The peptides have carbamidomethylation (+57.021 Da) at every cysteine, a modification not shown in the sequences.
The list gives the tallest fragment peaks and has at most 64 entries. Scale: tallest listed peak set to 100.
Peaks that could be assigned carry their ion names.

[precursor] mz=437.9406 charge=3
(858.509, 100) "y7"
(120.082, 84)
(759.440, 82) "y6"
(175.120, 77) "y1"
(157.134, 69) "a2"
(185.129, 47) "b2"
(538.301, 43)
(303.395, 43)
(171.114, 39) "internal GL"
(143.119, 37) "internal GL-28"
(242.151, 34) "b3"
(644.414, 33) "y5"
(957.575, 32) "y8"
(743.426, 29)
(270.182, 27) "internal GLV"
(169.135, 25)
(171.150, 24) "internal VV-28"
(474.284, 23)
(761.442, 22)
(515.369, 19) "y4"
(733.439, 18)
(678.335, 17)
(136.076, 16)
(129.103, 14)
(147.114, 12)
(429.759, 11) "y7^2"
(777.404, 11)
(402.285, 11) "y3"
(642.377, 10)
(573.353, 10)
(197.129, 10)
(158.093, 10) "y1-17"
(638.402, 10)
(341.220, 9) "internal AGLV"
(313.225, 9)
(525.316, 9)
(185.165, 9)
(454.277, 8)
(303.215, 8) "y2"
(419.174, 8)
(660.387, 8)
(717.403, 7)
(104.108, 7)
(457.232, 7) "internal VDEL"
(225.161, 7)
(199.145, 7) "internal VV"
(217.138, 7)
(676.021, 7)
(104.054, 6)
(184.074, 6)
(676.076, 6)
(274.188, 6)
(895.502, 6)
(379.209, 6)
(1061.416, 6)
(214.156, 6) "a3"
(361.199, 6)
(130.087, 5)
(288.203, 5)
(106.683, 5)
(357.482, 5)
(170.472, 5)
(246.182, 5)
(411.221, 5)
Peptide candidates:
* LAGLVVDELVKR (confidence 99%)
Calculated monoisotopic mass: 1310.7922 Da | Explained intensity: 55% | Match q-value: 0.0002

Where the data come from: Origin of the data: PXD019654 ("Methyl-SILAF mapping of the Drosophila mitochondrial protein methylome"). Species sampled: Drosophila melanogaster. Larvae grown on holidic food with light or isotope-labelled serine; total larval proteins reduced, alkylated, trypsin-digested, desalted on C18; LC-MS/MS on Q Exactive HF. The digestion used trypsin. Precursor fragmentation: HCD.